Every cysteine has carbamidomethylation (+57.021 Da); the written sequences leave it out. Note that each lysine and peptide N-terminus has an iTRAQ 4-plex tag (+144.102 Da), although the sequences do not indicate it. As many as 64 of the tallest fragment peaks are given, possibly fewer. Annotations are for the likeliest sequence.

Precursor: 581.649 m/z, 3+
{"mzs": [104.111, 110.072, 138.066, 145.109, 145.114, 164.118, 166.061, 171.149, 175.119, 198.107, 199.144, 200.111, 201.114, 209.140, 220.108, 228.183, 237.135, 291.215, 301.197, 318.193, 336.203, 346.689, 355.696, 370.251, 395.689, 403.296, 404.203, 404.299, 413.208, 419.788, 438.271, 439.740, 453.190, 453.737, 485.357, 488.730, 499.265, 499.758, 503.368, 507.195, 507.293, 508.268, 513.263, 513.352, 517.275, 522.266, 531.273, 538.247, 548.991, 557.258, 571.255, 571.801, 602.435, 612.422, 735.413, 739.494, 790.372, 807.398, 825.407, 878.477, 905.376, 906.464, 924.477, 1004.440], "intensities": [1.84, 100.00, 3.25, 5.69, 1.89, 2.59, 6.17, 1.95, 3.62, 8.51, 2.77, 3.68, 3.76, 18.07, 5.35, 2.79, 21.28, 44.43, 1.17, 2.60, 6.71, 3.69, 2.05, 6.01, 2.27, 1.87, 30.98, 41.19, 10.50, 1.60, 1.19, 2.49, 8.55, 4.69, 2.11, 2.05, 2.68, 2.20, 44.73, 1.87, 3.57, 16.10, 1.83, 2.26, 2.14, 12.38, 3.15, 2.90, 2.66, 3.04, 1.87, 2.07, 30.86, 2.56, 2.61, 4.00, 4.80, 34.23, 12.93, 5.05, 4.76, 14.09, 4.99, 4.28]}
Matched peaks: 291.22: y1 | 404.30: y2 | 503.37: y3 | 602.44: y4 | 739.49: y5 | 370.25: y5 2+ | 419.79: y6 2+ | 438.27: b2 | 905.38: b6 | 453.19: b6 2+ | 1004.44: b7 | 571.26: b8 2+ | 485.36: y3-H2O | 507.29: b3-H3PO4 | 346.69: b5-H3PO4 2+ | 807.40: b6-H3PO4 | 404.20: b6-H3PO4 2+ | 906.46: b7-H3PO4 | 453.74: b7-H3PO4 2+ | 522.27: b8-H3PO4 2+ | 571.80: b9-H3PO4 2+ | 548.99: precursor-H3PO4 3+ | 171.15: internal VV-CO | 199.14: internal VV | 209.14: internal VH-CO | 237.14: internal VH | 336.20: internal VHV | 110.07: imm. H | 145.11: cleaved tag
Potential peptides:
1. RHS(ph)GQDVHVVLK - confident, 99%
Calculated monoisotopic mass: 1741.9232 Da | Intensity explained: 77% | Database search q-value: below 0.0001 | From protein: NSFL1 cofactor p47 (Nsfl1c, Q9CZ44) | Observed mass: 1741.925 Da | Order taken from the database: R1-H2, S3-D6

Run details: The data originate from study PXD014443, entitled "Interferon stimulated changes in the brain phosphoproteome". Organism(s): Mus musculus. The sample: material: primary astrocytes; extract: singly phosphorylated peptides; fraction: 2. Digestion enzyme: trypsin. Data were collected on Q Exactive.